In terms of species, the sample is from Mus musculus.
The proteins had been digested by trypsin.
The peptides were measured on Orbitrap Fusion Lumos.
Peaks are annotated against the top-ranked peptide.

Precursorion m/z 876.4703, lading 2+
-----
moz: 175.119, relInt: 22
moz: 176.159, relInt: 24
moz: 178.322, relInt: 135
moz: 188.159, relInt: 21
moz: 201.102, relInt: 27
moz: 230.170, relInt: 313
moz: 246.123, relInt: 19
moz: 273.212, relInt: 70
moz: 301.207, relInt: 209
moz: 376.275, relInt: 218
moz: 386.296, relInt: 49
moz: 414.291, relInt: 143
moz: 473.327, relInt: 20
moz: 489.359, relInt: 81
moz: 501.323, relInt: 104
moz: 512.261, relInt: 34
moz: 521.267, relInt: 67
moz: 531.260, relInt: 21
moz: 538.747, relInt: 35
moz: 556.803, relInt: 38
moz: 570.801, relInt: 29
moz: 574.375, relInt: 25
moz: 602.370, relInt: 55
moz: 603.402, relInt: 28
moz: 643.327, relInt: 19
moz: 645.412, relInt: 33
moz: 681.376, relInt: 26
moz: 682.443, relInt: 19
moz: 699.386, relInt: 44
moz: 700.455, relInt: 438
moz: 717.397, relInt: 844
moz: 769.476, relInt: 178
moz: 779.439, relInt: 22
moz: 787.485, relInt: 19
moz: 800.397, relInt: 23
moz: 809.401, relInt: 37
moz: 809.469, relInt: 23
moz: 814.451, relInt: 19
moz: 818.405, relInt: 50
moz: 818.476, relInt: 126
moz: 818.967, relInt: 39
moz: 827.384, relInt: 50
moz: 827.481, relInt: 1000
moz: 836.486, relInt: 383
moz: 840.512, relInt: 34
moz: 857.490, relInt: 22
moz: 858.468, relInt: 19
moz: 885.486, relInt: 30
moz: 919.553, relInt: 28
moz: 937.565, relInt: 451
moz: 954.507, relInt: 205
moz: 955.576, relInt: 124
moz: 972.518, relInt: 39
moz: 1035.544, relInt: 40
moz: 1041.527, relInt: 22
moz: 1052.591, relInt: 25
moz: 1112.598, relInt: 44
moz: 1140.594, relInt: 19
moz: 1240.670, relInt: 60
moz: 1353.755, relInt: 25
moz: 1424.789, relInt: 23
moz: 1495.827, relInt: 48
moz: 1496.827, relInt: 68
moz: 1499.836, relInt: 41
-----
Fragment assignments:
827.481  p-H3PO4++
717.397  b5
937.565  y7-H3PO4
700.455  y4
230.170  whole tag
376.275  y1
301.207  b1
954.507  b8-H3PO4
769.476  y5-H3PO4
414.291  b2
501.323  b3
489.359  y2
273.212  a1
1240.670  y10-H3PO4
602.370  b4
386.296  a2
699.386  b5-H2O
1035.544  y7
840.512  y6-H3PO4
885.486  b7
603.402  y3
574.375  a4
1052.591  y8-H3PO4
1353.755  y11-H3PO4
857.490  a7
473.327  a3
814.451  b6
682.443  y4-H2O
Leading candidate: [+229.1629]-ALSTDPAS[+79.9663]PNLK[+229.1629] - 99%
Mass error: -0.7 ppm | Matched intensity: 73% | Organism: Mus musculus | Stretches of unproven order: none